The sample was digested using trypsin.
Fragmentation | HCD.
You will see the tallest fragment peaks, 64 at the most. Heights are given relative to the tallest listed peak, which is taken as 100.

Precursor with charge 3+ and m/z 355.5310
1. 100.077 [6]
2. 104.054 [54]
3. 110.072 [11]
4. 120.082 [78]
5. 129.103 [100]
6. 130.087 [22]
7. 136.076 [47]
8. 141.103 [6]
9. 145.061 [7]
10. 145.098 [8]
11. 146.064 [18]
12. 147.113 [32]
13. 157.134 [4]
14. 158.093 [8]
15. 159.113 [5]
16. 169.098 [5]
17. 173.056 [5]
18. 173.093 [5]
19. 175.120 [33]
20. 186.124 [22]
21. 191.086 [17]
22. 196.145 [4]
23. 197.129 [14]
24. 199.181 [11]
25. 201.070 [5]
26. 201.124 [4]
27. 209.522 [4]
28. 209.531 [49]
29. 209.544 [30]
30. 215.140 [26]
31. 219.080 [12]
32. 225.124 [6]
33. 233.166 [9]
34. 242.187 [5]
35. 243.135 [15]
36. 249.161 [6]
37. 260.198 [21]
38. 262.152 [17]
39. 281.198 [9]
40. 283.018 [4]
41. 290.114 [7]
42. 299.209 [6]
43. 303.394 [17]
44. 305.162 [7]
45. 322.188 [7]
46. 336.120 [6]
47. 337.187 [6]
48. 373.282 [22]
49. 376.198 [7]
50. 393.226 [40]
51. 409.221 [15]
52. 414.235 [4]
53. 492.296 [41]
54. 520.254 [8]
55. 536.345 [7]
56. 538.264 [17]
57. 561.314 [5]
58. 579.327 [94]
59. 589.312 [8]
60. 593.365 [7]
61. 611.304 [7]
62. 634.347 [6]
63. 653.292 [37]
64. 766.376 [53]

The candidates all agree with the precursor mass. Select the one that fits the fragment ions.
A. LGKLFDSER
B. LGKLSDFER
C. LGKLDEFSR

Choose C, LGKLDEFSR. Matching the b and y ions to the spectrum gives 4 for A, 4 for B and 7 for C.

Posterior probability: 99%
Marked peaks:
y1	175.120
y2	262.152
y3	409.221
y4	538.264
y5	653.292
y6	766.376
b3	299.209
y1-NH3	158.093
y4-H2O	520.254
b3-H2O	281.198
b3-H2O²⁺	141.103
int. GKLD	414.235
immonium F	120.082